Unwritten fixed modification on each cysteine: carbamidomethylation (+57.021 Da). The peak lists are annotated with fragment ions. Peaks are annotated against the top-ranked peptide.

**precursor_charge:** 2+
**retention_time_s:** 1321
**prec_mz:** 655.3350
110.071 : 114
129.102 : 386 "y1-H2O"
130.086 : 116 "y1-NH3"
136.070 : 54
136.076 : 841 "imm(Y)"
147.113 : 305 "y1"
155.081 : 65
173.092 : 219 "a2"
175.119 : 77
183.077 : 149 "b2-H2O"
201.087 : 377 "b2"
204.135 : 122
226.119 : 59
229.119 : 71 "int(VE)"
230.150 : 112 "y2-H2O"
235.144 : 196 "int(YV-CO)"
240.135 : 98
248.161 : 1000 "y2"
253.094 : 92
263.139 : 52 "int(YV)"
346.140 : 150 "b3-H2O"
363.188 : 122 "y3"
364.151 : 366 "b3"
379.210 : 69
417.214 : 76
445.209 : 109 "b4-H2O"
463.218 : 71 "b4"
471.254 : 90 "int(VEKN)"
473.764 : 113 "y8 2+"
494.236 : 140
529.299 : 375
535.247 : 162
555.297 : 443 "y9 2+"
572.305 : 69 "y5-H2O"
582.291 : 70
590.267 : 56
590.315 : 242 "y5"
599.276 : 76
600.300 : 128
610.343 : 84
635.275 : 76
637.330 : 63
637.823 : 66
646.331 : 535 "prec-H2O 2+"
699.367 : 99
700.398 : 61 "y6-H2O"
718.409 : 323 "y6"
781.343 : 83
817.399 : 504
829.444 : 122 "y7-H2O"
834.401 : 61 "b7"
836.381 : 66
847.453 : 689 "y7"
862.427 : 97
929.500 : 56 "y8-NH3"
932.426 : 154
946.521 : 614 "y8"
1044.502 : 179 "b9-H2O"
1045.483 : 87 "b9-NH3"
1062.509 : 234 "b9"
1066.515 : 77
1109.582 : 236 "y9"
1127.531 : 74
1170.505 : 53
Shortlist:
1. EAYVEKNLDTK 0.99
Modified residues: none | Chemical formula: C57H92N14O21 | Monoisotopic mass: 1308.6561 Da | Precursor mass error: -0.5 ppm | Intensity explained: 73% | Backbone bonds with an ion: 9 of 10

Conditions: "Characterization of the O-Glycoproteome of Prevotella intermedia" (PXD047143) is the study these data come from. In terms of species, the sample is from Prevotella intermedia ATCC 25611 = DSM 20706. Proteolytic enzyme: trypsin. What were the spectra measured on? Orbitrap Fusion Lumos.